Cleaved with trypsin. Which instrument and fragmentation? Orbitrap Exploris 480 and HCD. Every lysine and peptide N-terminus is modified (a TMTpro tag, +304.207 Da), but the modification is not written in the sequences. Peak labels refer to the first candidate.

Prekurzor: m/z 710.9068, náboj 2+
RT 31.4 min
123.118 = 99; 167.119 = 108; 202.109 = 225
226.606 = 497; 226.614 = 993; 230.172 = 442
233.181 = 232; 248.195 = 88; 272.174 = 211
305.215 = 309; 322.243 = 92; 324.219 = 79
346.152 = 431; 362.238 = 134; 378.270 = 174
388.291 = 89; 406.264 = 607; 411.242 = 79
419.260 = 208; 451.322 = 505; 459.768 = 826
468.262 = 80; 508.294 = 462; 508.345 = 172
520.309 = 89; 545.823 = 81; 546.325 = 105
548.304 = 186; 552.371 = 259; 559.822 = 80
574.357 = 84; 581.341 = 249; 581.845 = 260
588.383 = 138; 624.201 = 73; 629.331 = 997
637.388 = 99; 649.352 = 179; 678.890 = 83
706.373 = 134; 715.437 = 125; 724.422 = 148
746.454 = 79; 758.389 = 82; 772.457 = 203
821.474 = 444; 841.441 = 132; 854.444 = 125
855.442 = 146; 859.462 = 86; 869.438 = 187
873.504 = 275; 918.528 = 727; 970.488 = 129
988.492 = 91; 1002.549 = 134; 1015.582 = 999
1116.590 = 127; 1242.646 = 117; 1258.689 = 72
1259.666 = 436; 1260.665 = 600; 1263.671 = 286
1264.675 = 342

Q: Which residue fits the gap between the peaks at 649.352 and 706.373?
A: That is a gap of 57.021, so it matches glycine (G) (residue mass 57.021).

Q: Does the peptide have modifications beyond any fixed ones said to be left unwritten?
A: No reportable modification.

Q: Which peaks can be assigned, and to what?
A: y1 +K 451.32, y2 +T 552.37, y3 +Y 715.44, y4 +G 772.46, y5 +T 873.50, y6 +E 1002.55, b1 +N 419.26, b2 +E 548.30, b3 +T 649.35, b4 +G 706.37, b5 +Y 869.44, b6 +T 970.49, a2 520.31, a5 841.44, intact tag 305.22

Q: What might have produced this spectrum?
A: NETGYTK (0.99)

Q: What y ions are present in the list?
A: y1, y2, y3, y4, y5 and y6.

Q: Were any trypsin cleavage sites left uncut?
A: There are none.